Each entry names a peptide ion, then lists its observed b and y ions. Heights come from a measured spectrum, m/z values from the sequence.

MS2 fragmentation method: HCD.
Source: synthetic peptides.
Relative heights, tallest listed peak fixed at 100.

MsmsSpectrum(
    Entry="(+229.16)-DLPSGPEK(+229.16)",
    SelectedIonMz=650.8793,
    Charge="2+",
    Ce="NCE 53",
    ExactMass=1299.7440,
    peak_list=[
    (345.197, 100, "b1"),
    (376.276, 12, "y1"),
    (458.281, 9, "b2"),
    (505.318, 2, "y2"),
    (555.334, 2, "b3"),
    (602.371, 3, "y3"),
    (642.366, 1, "b4"),
    (659.393, 4, "y4"),
    (746.425, 2, "y5"),
    (843.477, 2, "y6")
]
)

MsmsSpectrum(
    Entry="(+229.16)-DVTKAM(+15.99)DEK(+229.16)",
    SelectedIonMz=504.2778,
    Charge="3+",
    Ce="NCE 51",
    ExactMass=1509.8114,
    peak_list=[
    (345.197, 100, "b1"),
    (372.726, 6, "b5++"),
    (376.276, 40, "y1"),
    (444.266, 49, "b2"),
    (505.318, 33, "y2"),
    (545.313, 27, "b3"),
    (620.345, 18, "y3"),
    (673.408, 8, "b4"),
    (744.445, 1, "b5")
]
)

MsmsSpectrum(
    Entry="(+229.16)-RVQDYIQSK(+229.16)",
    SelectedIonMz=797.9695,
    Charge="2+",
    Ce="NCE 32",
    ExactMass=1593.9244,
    peak_list=[
    (376.276, 17, "y1"),
    (386.271, 16, "b1"),
    (463.308, 18, "y2"),
    (485.340, 4, "b2"),
    (566.819, 2, "b7++"),
    (591.366, 13, "y3"),
    (610.335, 2, "b8++"),
    (613.398, 6, "b3"),
    (704.450, 8, "y4"),
    (728.425, 100, "b4"),
    (867.514, 81, "y5"),
    (891.489, 3, "b5"),
    (982.541, 5, "y6"),
    (1004.573, 5, "b6"),
    (1110.599, 3, "y7"),
    (1132.631, 8, "b7"),
    (1209.668, 10, "y8"),
    (1219.663, 5, "b8")
]
)

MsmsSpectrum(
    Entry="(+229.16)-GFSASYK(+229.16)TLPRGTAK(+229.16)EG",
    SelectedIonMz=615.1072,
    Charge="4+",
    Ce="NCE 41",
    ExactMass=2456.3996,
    peak_list=[
    (287.192, 35, "b1"),
    (434.260, 35, "b2"),
    (521.292, 45, "b3"),
    (522.804, 25, "y8++"),
    (539.335, 10, "y11+++"),
    (556.328, 20, "b11+++"),
    (562.340, 35, "y3"),
    (579.346, 25, "y9++"),
    (592.329, 55, "b4"),
    (593.689, 20, "y12+++"),
    (600.345, 100, "b7++"),
    (622.700, 10, "y13+++"),
    (629.869, 25, "y10++"),
    (633.377, 30, "y4"),
    (646.379, 10, "y14+++"),
    (650.869, 80, "b8++"),
    (675.390, 15, "y15+++"),
    (679.361, 45, "b5"),
    (707.411, 45, "b9++"),
    (724.412, 10, "y16+++"),
    (734.425, 25, "y5"),
    (755.937, 5, "b10++"),
    (791.446, 65, "y6"),
    (842.425, 10, "b6"),
    (933.546, 10, "y13++"),
    (1012.581, 10, "y15++"),
    (1044.600, 15, "y8"),
    (1258.732, 10, "y10")
]
)

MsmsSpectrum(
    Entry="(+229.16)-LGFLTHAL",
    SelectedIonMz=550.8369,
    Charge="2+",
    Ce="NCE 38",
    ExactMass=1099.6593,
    peak_list=[
    (132.102, 4, "y1"),
    (203.139, 6, "y2"),
    (340.198, 18, "y3"),
    (343.254, 8, "b1"),
    (400.276, 9, "b2"),
    (449.771, 29, "b6++"),
    (485.290, 9, "b7++"),
    (547.344, 43, "b3"),
    (660.428, 56, "b4"),
    (761.476, 100, "b5"),
    (898.535, 1, "b6")
]
)

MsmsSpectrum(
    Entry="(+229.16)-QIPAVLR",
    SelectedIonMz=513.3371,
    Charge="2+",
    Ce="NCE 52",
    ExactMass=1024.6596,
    peak_list=[
    (175.119, 78, "y1"),
    (288.203, 9, "y2"),
    (358.229, 100, "b1"),
    (387.271, 3, "y3"),
    (458.309, 3, "y4"),
    (471.313, 65, "b2"),
    (555.361, 13, "y5"),
    (568.366, 7, "b3"),
    (639.403, 19, "b4"),
    (668.445, 2, "y6")
]
)

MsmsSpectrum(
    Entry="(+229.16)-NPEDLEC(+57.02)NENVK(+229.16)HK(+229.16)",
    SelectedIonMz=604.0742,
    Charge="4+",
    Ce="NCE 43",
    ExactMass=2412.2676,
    peak_list=[
    (257.171, 6, "y2++"),
    (290.869, 1, "y3+++"),
    (344.213, 82, "b1"),
    (376.276, 30, "y1"),
    (435.800, 22, "y3++"),
    (485.334, 11, "y4++"),
    (513.335, 26, "y2"),
    (542.356, 17, "y5++"),
    (570.308, 15, "b3"),
    (606.877, 9, "y6++"),
    (663.898, 11, "y7++"),
    (685.335, 100, "b4"),
    (743.914, 10, "y8++"),
    (798.419, 17, "b5"),
    (808.435, 3, "y9++"),
    (870.593, 2, "y3"),
    (927.462, 10, "b6"),
    (1087.493, 1, "b7")
]
)

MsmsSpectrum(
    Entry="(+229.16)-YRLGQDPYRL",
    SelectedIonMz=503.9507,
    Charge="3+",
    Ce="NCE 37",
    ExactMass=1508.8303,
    peak_list=[
    (132.102, 2, "y1"),
    (274.663, 3, "y4++"),
    (275.171, 6, "b2++"),
    (288.203, 2, "y2"),
    (360.224, 2, "b4++"),
    (393.234, 3, "b1"),
    (424.253, 5, "b5++"),
    (451.266, 3, "y3"),
    (481.259, 4, "y8++"),
    (481.766, 100, "b6++"),
    (530.293, 8, "b7++"),
    (548.319, 44, "y4"),
    (611.825, 4, "b8++"),
    (663.346, 2, "y5"),
    (719.440, 1, "b4"),
    (848.426, 2, "y7")
]
)

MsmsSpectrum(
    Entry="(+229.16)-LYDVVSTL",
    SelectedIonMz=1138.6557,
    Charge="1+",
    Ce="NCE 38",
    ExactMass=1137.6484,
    peak_list=[
    (343.254, 23, "b1"),
    (506.318, 9, "b2"),
    (621.345, 100, "b3"),
    (720.413, 22, "b4"),
    (819.481, 8, "b5"),
    (906.513, 3, "b6")
]
)

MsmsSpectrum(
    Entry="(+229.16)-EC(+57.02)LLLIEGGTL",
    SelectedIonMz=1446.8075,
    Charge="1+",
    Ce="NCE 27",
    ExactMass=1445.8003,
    peak_list=[
    (359.213, 5, "b1"),
    (519.243, 7, "b2"),
    (632.328, 20, "b3"),
    (702.403, 2, "y7"),
    (745.412, 54, "b4"),
    (815.487, 2, "y8"),
    (858.496, 94, "b5"),
    (971.580, 100, "b6"),
    (1100.622, 70, "b7"),
    (1157.644, 22, "b8"),
    (1214.665, 20, "b9"),
    (1315.713, 27, "b10")
]
)

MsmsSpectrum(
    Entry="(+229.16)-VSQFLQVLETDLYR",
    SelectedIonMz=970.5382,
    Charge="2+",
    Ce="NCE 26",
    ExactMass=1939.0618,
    peak_list=[
    (175.119, 29, "y1"),
    (329.239, 83, "b1"),
    (338.182, 6, "y2"),
    (416.271, 23, "b2"),
    (451.266, 100, "y3"),
    (544.329, 31, "b3"),
    (566.293, 8, "y4"),
    (667.341, 41, "y5"),
    (691.398, 32, "b4"),
    (796.384, 19, "y6"),
    (804.482, 34, "b5"),
    (909.468, 29, "y7"),
    (932.540, 35, "b6"),
    (1008.536, 25, "y8"),
    (1031.609, 42, "b7"),
    (1136.595, 32, "y9"),
    (1144.693, 27, "b8"),
    (1249.679, 32, "y10"),
    (1273.735, 32, "b9"),
    (1374.783, 7, "b10"),
    (1396.747, 24, "y11"),
    (1489.810, 55, "b11"),
    (1524.806, 12, "y12"),
    (1602.894, 6, "b12"),
    (1611.838, 58, "y13"),
    (1765.957, 9, "b13")
]
)

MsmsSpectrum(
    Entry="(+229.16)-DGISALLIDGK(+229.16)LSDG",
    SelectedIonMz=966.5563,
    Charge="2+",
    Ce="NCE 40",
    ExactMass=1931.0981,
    peak_list=[
    (345.197, 64, "b1"),
    (402.219, 83, "b2"),
    (515.303, 60, "b3"),
    (602.335, 69, "b4"),
    (673.372, 100, "b5"),
    (748.440, 11, "y5"),
    (771.469, 15, "b11++"),
    (786.456, 95, "b6"),
    (805.462, 65, "y6"),
    (828.011, 3, "b12++"),
    (899.540, 48, "b7"),
    (920.489, 21, "y7"),
    (929.040, 7, "b14++"),
    (1012.624, 14, "b8"),
    (1033.573, 17, "y8"),
    (1127.651, 25, "b9"),
    (1146.657, 10, "y9"),
    (1184.672, 3, "b10"),
    (1259.741, 4, "y10"),
    (1330.778, 3, "y11"),
    (1417.810, 7, "y12")
]
)

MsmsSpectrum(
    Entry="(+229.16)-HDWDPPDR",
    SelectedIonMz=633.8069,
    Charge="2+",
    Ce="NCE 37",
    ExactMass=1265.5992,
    peak_list=[
    (175.119, 27, "y1"),
    (290.146, 3, "y2"),
    (367.229, 8, "b1"),
    (387.199, 3, "y3"),
    (392.185, 1, "b4++"),
    (482.256, 19, "b2"),
    (484.251, 100, "y4"),
    (668.335, 4, "b3"),
    (783.362, 64, "b4"),
    (785.358, 1, "y6"),
    (1092.495, 1, "b7")
]
)

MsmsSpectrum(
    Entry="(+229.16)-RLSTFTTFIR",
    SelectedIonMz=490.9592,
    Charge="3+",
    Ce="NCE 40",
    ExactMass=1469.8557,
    peak_list=[
    (175.119, 100, "y1"),
    (193.639, 26, "b1++"),
    (250.181, 4, "b2++"),
    (288.203, 17, "y2"),
    (293.697, 6, "b3++"),
    (344.221, 6, "b4++"),
    (386.271, 6, "b1"),
    (417.755, 12, "b5++"),
    (435.271, 31, "y3"),
    (468.279, 21, "b6++"),
    (499.355, 2, "b2"),
    (518.803, 27, "b7++"),
    (536.319, 49, "y4"),
    (586.387, 2, "b3"),
    (592.337, 7, "b8++"),
    (637.367, 54, "y5"),
    (648.879, 4, "b9++"),
    (687.435, 4, "b4"),
    (784.435, 21, "y6"),
    (834.503, 4, "b5"),
    (885.483, 8, "y7"),
    (935.551, 4, "b6"),
    (972.515, 9, "y8"),
    (1036.599, 8, "b7"),
    (1085.599, 6, "y9"),
    (1183.667, 1, "b8")
]
)